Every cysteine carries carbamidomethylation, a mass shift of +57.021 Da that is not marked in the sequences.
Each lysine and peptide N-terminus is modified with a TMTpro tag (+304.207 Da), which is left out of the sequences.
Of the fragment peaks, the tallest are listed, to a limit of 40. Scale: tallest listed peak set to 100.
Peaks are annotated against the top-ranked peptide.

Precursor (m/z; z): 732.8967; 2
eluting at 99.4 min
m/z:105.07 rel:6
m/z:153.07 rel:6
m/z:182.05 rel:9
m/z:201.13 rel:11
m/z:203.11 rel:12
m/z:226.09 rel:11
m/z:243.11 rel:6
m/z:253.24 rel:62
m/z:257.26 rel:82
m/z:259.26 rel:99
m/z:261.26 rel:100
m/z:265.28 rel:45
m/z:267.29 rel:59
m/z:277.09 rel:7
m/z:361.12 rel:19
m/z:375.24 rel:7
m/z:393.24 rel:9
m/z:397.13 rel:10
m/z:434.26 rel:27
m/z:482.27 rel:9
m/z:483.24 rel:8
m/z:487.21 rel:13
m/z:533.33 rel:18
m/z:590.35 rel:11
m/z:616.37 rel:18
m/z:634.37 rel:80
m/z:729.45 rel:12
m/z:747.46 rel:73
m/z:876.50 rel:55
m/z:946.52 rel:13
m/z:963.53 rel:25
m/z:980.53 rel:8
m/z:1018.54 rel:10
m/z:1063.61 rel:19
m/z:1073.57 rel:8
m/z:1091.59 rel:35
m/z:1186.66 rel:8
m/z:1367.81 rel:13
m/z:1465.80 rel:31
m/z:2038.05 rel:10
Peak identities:
434.26  b1 +E
533.33  b2 +V
634.37  b3 +T
747.46  b4 +L
876.50  b5 +E
963.53  b6 +S
1091.59  b7 +Q
243.11  y2-H2O
729.45  b4-H2O
1073.57  b7-H2O
1186.66  b8-H2O
Candidate: EVTLESQLQN [firm]
PTMs: only the fixed ones
Molecular formula: C56[13C]7H106N14[15N]2O23
Mass error: -0.3 ppm
Taxon: Cricetulus griseus
Observed mass: 1463.779 Da

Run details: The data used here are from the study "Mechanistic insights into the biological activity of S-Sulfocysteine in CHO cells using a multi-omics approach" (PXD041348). The sample was sourced from Cricetulus griseus. The sample: run type: fraction series; strain: CHO-K1 GS; material: cells; extract: tryptic peptides, high pH reversed-phase fraction; fraction: fraction 1. Proteolytic enzyme: trypsin. Instrument = timsTOF Pro.